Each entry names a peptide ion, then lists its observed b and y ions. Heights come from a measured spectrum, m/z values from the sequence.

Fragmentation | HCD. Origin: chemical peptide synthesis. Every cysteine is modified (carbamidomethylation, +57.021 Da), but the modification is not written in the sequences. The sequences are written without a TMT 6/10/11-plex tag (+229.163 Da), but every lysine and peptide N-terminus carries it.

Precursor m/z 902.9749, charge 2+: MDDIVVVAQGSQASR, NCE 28
(361.211;1) (b(1)),(476.238;3) (b(2)),(591.265;6) (b(3)),(704.349;2) (b(4)),(803.417;2) (b(5)),(804.396;2) (y(8)),(903.464;100) (y(9)),(1001.554;1) (b(7))
(1002.533;2) (y(10)),(1214.685;2) (y(12))

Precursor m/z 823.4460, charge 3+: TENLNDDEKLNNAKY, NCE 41
(331.218;70) (b(1)),(460.260;95) (b(2)),(539.339;57) (y(2)),(574.303;100) (b(3)),(610.376;32) (y(3)),(654.906;16) (y(7)²⁺),(687.387;42) (b(4)),(719.427;35) (y(8)²⁺)
(724.419;38) (y(4)),(759.396;23) (b(9)²⁺),(776.940;20) (y(9)²⁺),(801.430;27) (b(5)),(815.938;7) (b(10)²⁺),(838.462;41) (y(5)),(872.960;13) (b(11)²⁺),(916.457;51) (b(6))
(929.981;14) (b(12)²⁺),(951.546;27) (y(6)),(965.500;5) (b(13)²⁺),(1031.484;59) (b(7)),(1160.527;23) (b(8))

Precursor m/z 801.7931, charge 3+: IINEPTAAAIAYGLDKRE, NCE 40
(148.060;1) (y(1)),(304.162;7) (y(2)),(331.213;92) (y(3)²⁺),(343.254;97) (b(1)),(388.727;4) (y(4)²⁺),(445.269;1) (y(5)²⁺),(456.338;46) (b(2)),(473.780;3) (y(6)²⁺)
(555.311;7) (y(7)²⁺),(570.381;50) (b(3)),(590.830;8) (y(8)²⁺),(647.372;6) (y(9)²⁺),(661.419;66) (y(3)),(682.890;5) (y(10)²⁺),(699.424;100) (b(4)),(718.409;4) (y(11)²⁺)
(753.927;4) (y(12)²⁺),(776.446;5) (y(4)),(796.477;4) (b(5)),(804.451;2) (y(13)²⁺),(852.978;16) (y(14)²⁺),(889.530;2) (y(5)),(897.524;10) (b(6)),(917.499;2) (y(15)²⁺)
(946.552;14) (y(6)),(968.561;10) (b(7)),(974.521;3) (y(16)²⁺),(1031.062;5) (y(17)²⁺),(1039.599;12) (b(8)),(1050.609;2) (b(16)²⁺),(1109.615;15) (y(7)),(1110.636;20) (b(9))
(1180.652;19) (y(8)),(1223.720;3) (b(10)),(1293.736;7) (y(9)),(1294.757;5) (b(11)),(1364.774;5) (y(10)),(1435.811;3) (y(11)),(1506.848;1) (y(12)),(1704.948;1) (y(14))

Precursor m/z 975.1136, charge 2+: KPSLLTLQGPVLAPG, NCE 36
(173.092;34) (y(2)),(244.129;7) (y(3)),(587.428;42) (b(1)),(606.410;39) (b(7)²⁺),(670.439;70) (b(8)²⁺),(698.950;100) (b(9)²⁺),(747.476;8) (b(10)²⁺),(771.513;2) (b(3))
(797.011;29) (b(11)²⁺),(853.553;3) (b(12)²⁺),(884.597;6) (b(4)),(997.681;10) (b(5)),(1098.729;11) (b(6)),(1211.813;11) (b(7)),(1339.871;12) (b(8)),(1396.893;9) (b(9))